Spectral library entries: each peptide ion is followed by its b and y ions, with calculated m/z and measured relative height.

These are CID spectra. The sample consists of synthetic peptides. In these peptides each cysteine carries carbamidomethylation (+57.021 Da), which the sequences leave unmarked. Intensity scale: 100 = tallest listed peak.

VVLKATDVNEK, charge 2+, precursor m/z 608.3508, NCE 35
199.144 11 b2
256.184 1 b5^2+
276.155 3 y2
312.228 7 b3
353.174 1 y6^2+
390.198 9 y3
440.323 7 b4
452.740 24 y8^2+
470.777 2 b9^2+
489.267 55 y4
509.282 91 y9^2+
511.360 14 b5
535.298 4 b10^2+
558.817 18 y10^2+
604.294 1 y5
612.408 1 b6
705.341 35 y6
727.435 37 b7
776.378 100 y7
826.503 6 b8
904.473 34 y8
940.546 3 b9
1017.557 26 y9
1069.589 8 b10
1116.626 1 y10

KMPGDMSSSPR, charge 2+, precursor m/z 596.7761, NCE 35
175.119 1 y1
260.143 8 b2
265.126 1 b5^2+
272.172 1 y2
330.646 1 b6^2+
332.658 1 y6^2+
357.195 1 b3
359.204 1 y3
374.162 1 b7^2+
390.171 1 y7^2+
414.217 1 b4
417.678 1 b8^2+
418.682 1 y8^2+
446.236 2 y4
461.194 1 b9^2+
467.208 39 y9^2+
509.720 2 b10^2+
529.244 5 b5
532.729 31 y10^2+
533.268 18 y5
660.284 1 b6
664.308 9 y6
747.316 1 b7
779.335 2 y7
834.348 1 b8
836.357 4 y8
921.380 1 b9
933.409 100 y9
1018.433 1 b10
1064.450 11 y10

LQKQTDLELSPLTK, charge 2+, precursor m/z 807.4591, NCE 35
242.150 5 b2
248.160 2 y2
361.245 1 y3
370.245 4 b3
394.232 1 y7^2+
414.235 1 b7^2+
458.297 28 y4
478.756 1 b8^2+
498.303 16 b4
508.287 1 y9^2+
535.298 1 b9^2+
545.329 24 y5
599.351 3 b5
622.840 1 y11^2+
627.340 1 b11^2+
658.413 18 y6
683.882 1 b12^2+
686.888 100 y12^2+
714.378 18 b6
734.406 3 b13^2+
750.917 4 y13^2+
787.456 20 y7
827.462 6 b7
900.540 35 y8
956.505 9 b8
1015.567 21 y9
1069.589 15 b9
1116.615 47 y10
1156.621 22 b10
1244.673 41 y11
1253.674 1 b11
1366.758 4 b12
1372.768 21 y12
1467.805 3 b13

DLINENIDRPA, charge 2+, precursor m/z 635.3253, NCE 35
187.108 14 y2
229.118 9 b2
342.202 9 b3
343.185 16 y6^2+
343.209 16 y3
456.245 3 b4
458.236 32 y4
464.728 2 y8^2+
521.270 23 y9^2+
542.275 14 b9^2+
571.320 9 y5
577.812 2 y10^2+
585.288 11 b5
590.801 5 b10^2+
685.363 18 y6
699.331 5 b6
812.415 19 b7
814.405 10 y7
927.442 10 b8
928.448 47 y8
1041.532 6 y9
1083.543 100 b9

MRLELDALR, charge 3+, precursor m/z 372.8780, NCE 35
144.578 1 b2^2+
144.605 1 y2^2+
175.119 10 y1
180.124 6 y3^2+
201.120 2 b3^2+
237.637 27 y4^2+
265.641 27 b4^2+
288.149 59 b2
288.203 59 y2
294.179 27 y5^2+
322.183 61 b5^2+
358.701 2 y6^2+
359.240 66 y3
379.697 25 b6^2+
401.233 9 b3
415.215 20 b7^2+
415.243 20 y7^2+
471.758 3 b8^2+
474.267 100 y4
493.293 19 y8^2+
530.276 63 b4
587.351 13 y5
643.360 18 b5
716.394 2 y6
758.387 4 b6
829.424 1 b7
829.478 1 y7

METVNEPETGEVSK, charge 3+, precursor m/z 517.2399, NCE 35
147.113 1 y1
167.110 2 y3^2+
234.145 5 y2
261.090 39 b2
310.666 4 y6^2+
333.213 7 y3
362.138 7 b3
375.187 3 y7^2+
423.714 53 y8^2+
461.206 16 b4
462.256 6 y4
488.235 3 y9^2+
519.277 2 y5
545.257 5 y10^2+
575.249 39 b5
594.791 5 y11^2+
620.325 25 y6
645.315 14 y12^2+
704.292 100 b6
709.836 3 y13^2+
749.368 4 y7
846.420 9 y8
930.387 1 b8
975.463 1 y9
1088.456 1 b10
1188.574 1 y11
1217.499 1 b11

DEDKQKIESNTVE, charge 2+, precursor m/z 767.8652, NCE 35
245.077 6 b2
247.129 3 y2
348.177 3 y3
360.104 8 b3
372.680 1 b6^2+
429.222 1 b7^2+
460.240 1 y8^2+
462.219 3 y4
488.199 11 b4
493.743 2 b8^2+
524.269 1 y9^2+
537.259 3 b9^2+
549.251 11 y5
588.317 19 y10^2+
594.281 11 b10^2+
616.257 29 b5
644.804 29 b11^2+
645.830 55 y11^2+
678.294 14 y6
694.339 100 b12^2+
710.352 25 y12^2+
744.352 26 b6
791.378 12 y7
857.436 56 b7
919.473 24 y8
986.479 71 b8
1047.532 16 y9
1073.511 15 b9
1175.627 3 y10
1187.554 15 b10
1288.602 6 b11
1290.654 2 y11
1387.670 1 b12
1419.696 1 y12

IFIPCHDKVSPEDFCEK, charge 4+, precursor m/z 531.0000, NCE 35
261.160 13 b2
276.155 1 y2
292.131 1 y4^2+
349.644 1 y5^2+
370.864 1 b9^3+
374.244 3 b3
413.529 1 y10^3+
414.166 1 y6^2+
432.225 2 b11^3+
436.186 3 y3
442.210 1 b7^2+
451.871 2 y11^3+
462.692 6 y7^2+
471.297 2 b4
475.239 9 b12^3+
497.558 3 y12^3+
506.208 4 y8^2+
506.258 4 b8^2+
513.582 20 b13^3+
550.901 5 y13^3+
555.742 1 y9^2+
555.792 1 b9^2+
562.605 2 b14^3+
583.252 55 y14^3+
583.254 55 y4
599.308 1 b10^2+
615.948 3 b15^3+
619.790 2 y10^2+
620.947 100 y15^3+
631.327 2 b5
647.834 1 b11^2+
658.962 1 b16^3+
669.969 60 y16^3+
677.303 3 y11^2+
698.281 9 y5
712.356 2 b12^2+
745.833 5 y12^2+
768.386 1 b6
769.869 3 b13^2+
825.848 1 y13^2+
827.324 1 y6
843.403 1 b14^2+
874.374 14 y14^2+
883.413 1 b7
923.419 1 b15^2+
924.377 2 y7
1004.451 1 y16^2+
1011.409 1 y8
1011.508 1 b8
1110.477 1 y9
1110.576 1 b9
1294.661 1 b11
1490.658 1 y12

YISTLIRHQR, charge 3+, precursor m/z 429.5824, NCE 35
152.092 1 y2^2+
175.119 1 y1
277.155 8 b2
298.672 1 y4^2+
303.178 1 y2
355.214 1 y5^2+
364.187 1 b3
440.236 1 y3
462.280 2 y7^2+
505.796 100 y8^2+
556.814 1 b9^2+
562.338 3 y9^2+
578.318 1 b5
691.403 1 b6
709.422 1 y5
847.504 1 b7
984.562 1 b8

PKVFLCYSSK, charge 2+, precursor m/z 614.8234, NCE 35
226.155 29 b2
234.145 2 y2
293.192 1 b5^2+
321.177 5 y3
322.639 1 y5^2+
325.223 25 b3
373.207 2 b6^2+
379.181 1 y6^2+
472.292 10 b4
484.240 9 y4
498.255 1 b8^2+
502.250 1 y8^2+
541.771 1 b9^2+
566.297 23 y9^2+
585.376 15 b5
644.271 20 y5
745.407 6 b6
757.355 23 y6
904.423 76 y7
908.470 6 b7
995.502 5 b8
1003.492 100 y8
1082.534 4 b9
1131.587 3 y9

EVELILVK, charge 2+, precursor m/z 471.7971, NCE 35
147.113 5 y1
229.118 3 b2
236.678 1 y4^2+
246.181 14 y2
293.220 1 y5^2+
357.742 1 y6^2+
358.161 5 b3
359.265 100 y3
407.276 1 y7^2+
472.349 1 y4
584.329 1 b5
585.433 10 y5
697.413 1 b6
714.476 12 y6
796.482 1 b7
813.544 1 y7

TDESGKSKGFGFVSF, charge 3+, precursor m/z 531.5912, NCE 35
166.086 9 y1
217.082 4 b2
253.118 16 y2
346.124 3 b3
352.187 1 y3
353.156 1 b7^2+
417.204 1 b8^2+
433.157 2 b4
488.250 3 y9^2+
490.178 1 b5
547.759 1 b11^2+
552.298 1 y10^2+
556.277 1 y5
580.809 2 y11^2+
618.273 1 b6
621.293 8 b12^2+
624.325 5 y12^2+
670.828 43 b13^2+
688.846 24 y13^2+
703.345 1 y6
705.305 13 b7
714.344 100 b14^2+
746.359 2 y14^2+
760.366 1 y7
833.400 1 b8
890.421 1 b9
975.493 1 y9
1037.490 1 b10
1241.580 1 b12

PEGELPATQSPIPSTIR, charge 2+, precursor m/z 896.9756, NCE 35
284.124 5 b3
288.203 1 y2
389.251 1 y3
413.167 7 b4
435.756 1 y8^2+
476.283 1 y4
526.251 17 b5
550.309 1 y10^2+
573.336 45 y5
623.304 2 b6
686.420 1 y6
690.896 6 y13^2+
694.341 4 b7
755.417 1 y14^2+
783.472 22 y7
783.928 22 y15^2+
795.388 4 b8
848.449 2 y16^2+
870.504 25 y8
923.447 8 b9
998.563 10 y9
1010.479 8 b10
1099.611 12 y10
1107.532 1 b11
1170.648 4 y11
1220.616 26 b12
1267.700 100 y12
1317.668 1 b13
1380.785 8 y13
1404.701 1 b14
1505.748 1 b15
1509.827 1 y14
1566.849 2 y15
1618.832 3 b16
1695.891 1 y16